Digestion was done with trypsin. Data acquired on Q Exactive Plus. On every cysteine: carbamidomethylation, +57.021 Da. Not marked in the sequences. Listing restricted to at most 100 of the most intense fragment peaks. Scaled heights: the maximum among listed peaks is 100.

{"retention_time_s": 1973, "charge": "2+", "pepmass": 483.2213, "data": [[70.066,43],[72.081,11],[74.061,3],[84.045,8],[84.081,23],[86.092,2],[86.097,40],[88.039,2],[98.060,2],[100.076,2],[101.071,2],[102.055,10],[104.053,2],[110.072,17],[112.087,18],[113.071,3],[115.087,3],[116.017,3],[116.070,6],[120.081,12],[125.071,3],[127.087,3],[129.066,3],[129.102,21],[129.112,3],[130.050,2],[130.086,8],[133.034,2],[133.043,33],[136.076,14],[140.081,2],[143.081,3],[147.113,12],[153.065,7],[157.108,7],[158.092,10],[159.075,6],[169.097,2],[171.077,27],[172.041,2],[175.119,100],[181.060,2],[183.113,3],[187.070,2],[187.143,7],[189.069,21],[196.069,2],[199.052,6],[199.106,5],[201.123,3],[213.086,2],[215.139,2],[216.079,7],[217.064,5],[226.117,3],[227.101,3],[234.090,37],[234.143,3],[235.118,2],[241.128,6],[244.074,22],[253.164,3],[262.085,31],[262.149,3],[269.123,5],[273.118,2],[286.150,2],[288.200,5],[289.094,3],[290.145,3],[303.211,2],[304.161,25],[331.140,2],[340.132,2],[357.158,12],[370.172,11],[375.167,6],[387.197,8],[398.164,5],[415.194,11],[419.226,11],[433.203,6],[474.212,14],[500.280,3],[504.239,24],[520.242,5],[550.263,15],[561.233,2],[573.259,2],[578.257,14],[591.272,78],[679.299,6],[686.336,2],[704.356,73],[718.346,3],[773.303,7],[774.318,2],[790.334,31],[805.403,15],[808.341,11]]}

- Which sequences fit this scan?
  M[Oxidation]NLAEESR 98%

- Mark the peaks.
  84.045 [imm(E-H2O)]; 86.097 [imm(L/I)]; 102.055 [imm(E)]; 104.053 [imm(M)]; 112.087 [imm(R-NH3)]; 129.112 [imm(R)]; 157.108 [y1-H2O]; 158.092 [y1-NH3]; 175.119 [y1]; 234.090 [a2]; 244.074 [b2-H2O]; 262.085 [b2]; 262.149 [y2]; 357.158 [b3-H2O]; 375.167 [b3]; 474.212 [precursor-H2O++]; 573.259 [y5-H2O]; 591.272 [y5]; 704.356 [y6]

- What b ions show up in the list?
  b2 and b3.

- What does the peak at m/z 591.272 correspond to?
  The peak at m/z 591.272 is y5: the last 5 residues (AEESR), charge 1+.

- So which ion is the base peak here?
  At m/z 175.119 the ion is y1, which denotes the last residue (R), charge 1+.

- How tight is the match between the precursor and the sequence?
  The m/z calculates to 483.2215, so the error is -0.4 ppm.